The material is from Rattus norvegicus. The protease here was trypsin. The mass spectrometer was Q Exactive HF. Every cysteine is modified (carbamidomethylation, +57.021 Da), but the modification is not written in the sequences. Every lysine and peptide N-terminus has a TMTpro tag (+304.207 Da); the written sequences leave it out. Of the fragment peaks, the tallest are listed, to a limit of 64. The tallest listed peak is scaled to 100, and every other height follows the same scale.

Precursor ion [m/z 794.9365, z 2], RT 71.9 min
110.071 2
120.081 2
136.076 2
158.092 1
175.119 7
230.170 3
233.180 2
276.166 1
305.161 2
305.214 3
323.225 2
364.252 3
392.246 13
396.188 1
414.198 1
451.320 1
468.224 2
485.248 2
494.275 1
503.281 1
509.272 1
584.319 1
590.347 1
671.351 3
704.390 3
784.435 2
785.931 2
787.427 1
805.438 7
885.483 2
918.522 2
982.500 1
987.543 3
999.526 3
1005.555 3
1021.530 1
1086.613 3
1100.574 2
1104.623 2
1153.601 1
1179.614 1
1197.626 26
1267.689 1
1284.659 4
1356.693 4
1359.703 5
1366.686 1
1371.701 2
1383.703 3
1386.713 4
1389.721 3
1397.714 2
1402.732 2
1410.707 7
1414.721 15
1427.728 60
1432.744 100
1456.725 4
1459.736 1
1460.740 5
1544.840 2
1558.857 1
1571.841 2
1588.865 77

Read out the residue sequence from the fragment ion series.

The neutral mass of the precursor (m/z 794.9365, 2+) is 1587.858 Da.

y series | from C-terminus | start H2O + H+ (19.018):
y1 175.119: +156.101 = R
y3 485.248: +310.129 = a gap that fits F + Y (order open)
y4 584.319: +99.071 = V
y5 671.351: +87.032 = S
y6 784.435: +113.084 = L/I
y7 885.483: +101.048 = T
y8 999.526: +114.043 = N
y9 1100.574: +101.048 = T
y10 1197.626: +97.052 = P
The whole peptide (MH+) lies 391.24 above the last y ion, matching S with the terminal +304.21

b series (read from the N-terminus; start 1.007, a proton):
b1 392.246: +391.239 = S with the terminal +304.21
b3 590.347: +198.101 = a gap that fits P + T (order open)
b4 704.390: +114.043 = N
b5 805.438: +101.048 = T
b6 918.522: +113.084 = L/I
b7 1005.555: +87.033 = S
b8 1104.623: +99.068 = V
b9 1267.689: +163.066 = Y
Subtract the last b ion from the whole peptide (MH+, less water): 303.17 = a gap that fits F + R (order open)

Given the precursor mass, the b ion at 1267.689 and the y ion at 175.119 break bonds that are 147.06 apart: F

The matched sequence, SPTNTISVYFR, has a theoretical mass of 1587.858 Da. Telling L from I takes more than these masses.

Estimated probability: 99%
Marked peaks: 175.12: y(1), 485.25: y(3), 584.32: y(4), 671.35: y(5), 784.44: y(6), 885.48: y(7), 999.53: y(8), 1100.57: y(9), 1197.63: y(10), 392.25: b(1), 590.35: b(3), 704.39: b(4), 805.44: b(5), 918.52: b(6), 1005.56: b(7), 1104.62: b(8), 1267.69: b(9), 158.09: y(1)-NH3, 305.16: y(2)-NH3, 468.22: y(3)-NH3, 982.50: y(8)-NH3, 1179.61: y(10)-H2O, 787.43: b(5)-H2O, 987.54: b(7)-H2O, 1086.61: b(8)-H2O, 364.25: a(1), 785.93: precursor-H2O 2+, 1588.87: precursor, 414.20: internal-PTNT, 120.08: imm. F, 136.08: imm. Y, 305.21: whole tag